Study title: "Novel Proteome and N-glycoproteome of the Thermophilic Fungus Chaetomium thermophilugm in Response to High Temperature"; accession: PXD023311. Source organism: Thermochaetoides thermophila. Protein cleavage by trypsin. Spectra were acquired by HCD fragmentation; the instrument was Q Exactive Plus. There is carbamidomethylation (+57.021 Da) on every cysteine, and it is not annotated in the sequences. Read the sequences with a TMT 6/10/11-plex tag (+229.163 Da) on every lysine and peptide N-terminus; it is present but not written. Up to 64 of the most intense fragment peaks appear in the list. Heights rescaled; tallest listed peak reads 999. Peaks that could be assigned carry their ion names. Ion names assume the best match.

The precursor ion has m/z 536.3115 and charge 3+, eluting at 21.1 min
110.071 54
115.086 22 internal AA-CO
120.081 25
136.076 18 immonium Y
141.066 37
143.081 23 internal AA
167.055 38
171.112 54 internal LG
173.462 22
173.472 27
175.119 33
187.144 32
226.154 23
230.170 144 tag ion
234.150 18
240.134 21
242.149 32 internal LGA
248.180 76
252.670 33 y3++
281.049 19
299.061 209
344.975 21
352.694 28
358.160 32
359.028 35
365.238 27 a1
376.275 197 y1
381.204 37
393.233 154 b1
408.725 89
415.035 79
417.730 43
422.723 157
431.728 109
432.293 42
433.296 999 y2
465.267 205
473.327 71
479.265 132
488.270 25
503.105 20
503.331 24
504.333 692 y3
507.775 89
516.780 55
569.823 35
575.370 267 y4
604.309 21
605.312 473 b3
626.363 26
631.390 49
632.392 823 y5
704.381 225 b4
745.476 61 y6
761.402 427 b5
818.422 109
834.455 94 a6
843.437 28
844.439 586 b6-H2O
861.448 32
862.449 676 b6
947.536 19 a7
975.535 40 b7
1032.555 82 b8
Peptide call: YPDVGTLGAAGK
Assignment confidence: very high
Formula: C67[13C]8H121N15[15N]2O21; Mass error: -0.3 ppm; Protein: Fe2OG dioxygenase domain-containing protein (CTHT_0058300, G0SCS9); Order taken from the database: P2-D3